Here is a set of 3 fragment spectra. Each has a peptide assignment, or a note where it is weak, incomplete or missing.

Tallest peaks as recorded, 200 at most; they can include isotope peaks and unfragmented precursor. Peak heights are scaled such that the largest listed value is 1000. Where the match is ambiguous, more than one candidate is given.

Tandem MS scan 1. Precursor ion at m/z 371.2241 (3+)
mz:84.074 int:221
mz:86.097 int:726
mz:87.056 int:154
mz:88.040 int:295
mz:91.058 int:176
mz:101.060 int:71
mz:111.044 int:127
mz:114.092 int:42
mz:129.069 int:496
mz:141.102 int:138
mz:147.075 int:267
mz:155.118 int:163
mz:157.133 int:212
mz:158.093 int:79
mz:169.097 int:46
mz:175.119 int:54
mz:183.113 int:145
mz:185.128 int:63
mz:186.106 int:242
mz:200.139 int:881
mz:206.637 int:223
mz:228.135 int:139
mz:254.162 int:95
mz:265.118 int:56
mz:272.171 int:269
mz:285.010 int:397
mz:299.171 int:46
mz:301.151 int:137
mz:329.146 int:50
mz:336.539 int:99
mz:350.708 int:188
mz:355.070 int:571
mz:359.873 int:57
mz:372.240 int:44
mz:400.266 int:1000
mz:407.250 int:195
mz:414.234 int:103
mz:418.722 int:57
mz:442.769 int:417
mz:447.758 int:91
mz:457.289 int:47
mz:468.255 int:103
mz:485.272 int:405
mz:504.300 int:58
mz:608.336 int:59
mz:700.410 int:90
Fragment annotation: 400.27 -> y3, 700.41 -> y5, 350.71 -> y5^2, 407.25 -> y6^2, 442.77 -> y7^2, 228.14 -> b2, 299.17 -> b3, 87.06 -> a1, 200.14 -> a2, 157.13 -> int(IA-CO), 185.13 -> int(IA), 254.16 -> int(PR), 301.15 -> int(K(cam)D), 414.23 -> int(IK(cam)D), 485.27 -> int(AIK(cam)D), 86.10 -> immonium L/I, 88.04 -> immonium D
Potential peptides:
* NIAIK(cam)DPRK [very low, 30%]
* NIAIKDPRK(cam) [very low, 5%]

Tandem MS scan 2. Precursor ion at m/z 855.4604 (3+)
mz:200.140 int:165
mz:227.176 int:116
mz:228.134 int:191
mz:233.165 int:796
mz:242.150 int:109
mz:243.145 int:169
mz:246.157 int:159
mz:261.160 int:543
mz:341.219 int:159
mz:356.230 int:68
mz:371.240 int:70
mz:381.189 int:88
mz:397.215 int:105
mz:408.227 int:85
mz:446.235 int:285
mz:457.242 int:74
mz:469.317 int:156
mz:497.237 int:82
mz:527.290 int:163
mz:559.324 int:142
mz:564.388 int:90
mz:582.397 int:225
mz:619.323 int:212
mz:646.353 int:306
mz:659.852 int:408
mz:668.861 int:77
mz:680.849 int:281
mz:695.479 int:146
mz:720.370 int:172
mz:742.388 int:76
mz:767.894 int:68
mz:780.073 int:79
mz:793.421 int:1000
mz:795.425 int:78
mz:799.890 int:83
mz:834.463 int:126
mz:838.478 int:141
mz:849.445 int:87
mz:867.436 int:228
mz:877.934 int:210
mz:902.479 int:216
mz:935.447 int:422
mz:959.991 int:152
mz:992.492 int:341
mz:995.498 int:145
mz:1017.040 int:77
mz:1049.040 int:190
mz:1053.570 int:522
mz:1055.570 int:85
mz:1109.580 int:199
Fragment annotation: 246.16 -> y2, 446.24 -> y4, 902.48 -> y8, 799.89 -> y14^2, 877.93 -> y16^2, 935.45 -> y17^2, 780.07 -> y21^3, 227.18 -> b2, 341.22 -> b3, 469.32 -> b4, 582.40 -> b5, 695.48 -> b6, 527.29 -> y5-H2O, 838.48 -> y8-CH4SO, 767.89 -> y14-CH4SO^2, 564.39 -> b5-H2O, 849.45 -> prec-H2O^3, 356.23 -> int(LNK)
Potential peptides:
* ILNKLLN(deam)GVTGQWSHPM(ox)LVAEAR [fairly high, 90%]
Bond coverage: 10 of 22

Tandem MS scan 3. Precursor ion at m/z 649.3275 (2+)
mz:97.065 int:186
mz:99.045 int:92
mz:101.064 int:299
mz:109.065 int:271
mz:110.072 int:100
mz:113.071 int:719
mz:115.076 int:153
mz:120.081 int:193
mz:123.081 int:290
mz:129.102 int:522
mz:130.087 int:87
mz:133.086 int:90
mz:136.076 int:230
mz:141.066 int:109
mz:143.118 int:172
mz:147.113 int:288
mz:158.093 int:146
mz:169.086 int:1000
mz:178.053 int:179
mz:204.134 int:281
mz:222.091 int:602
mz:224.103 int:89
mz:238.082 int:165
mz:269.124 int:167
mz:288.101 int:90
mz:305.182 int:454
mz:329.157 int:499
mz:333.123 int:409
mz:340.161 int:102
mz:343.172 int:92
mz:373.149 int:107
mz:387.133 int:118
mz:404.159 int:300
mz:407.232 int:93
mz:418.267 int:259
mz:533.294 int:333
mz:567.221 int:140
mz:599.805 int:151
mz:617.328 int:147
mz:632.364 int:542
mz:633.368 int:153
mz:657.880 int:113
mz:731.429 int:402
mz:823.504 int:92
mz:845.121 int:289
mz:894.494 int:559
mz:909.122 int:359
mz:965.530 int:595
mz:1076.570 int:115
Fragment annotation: 147.11 -> y1, 204.13 -> y2, 305.18 -> y3, 418.27 -> y4, 533.29 -> y5, 632.36 -> y6, 731.43 -> y7, 894.49 -> y8, 965.53 -> y9, 333.12 -> b2, 404.16 -> b3, 567.22 -> b4, 129.10 -> y1-H2O, 130.09 -> y1-NH3, 1076.57 -> y10-NH3, 269.12 -> b2-CH4SO, 340.16 -> b3-CH4SO, 387.13 -> b3-NH3, 617.33 -> prec-CH4SO^2, 136.08 -> immonium Y, 633.37 -> y6 isotope
Potential peptides:
* (cam)-M(ox)QAYVVDITGK [medium, 75%]

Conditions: The sample was taken from Xenopus laevis. The study asks how folate receptor 1 (FOLR1) acts during neural tube formation beyond its role in folate transport. FOLR1 was immunoprecipitated from lysates of neurulating Xenopus laevis embryos, and the co-precipitated proteins were identified by LC-MS/MS. Control immunoprecipitations used anti-GFP antibody or normal rabbit IgG. The protein sample was treated with trypsin for digestion. The instrument used was Q Exactive.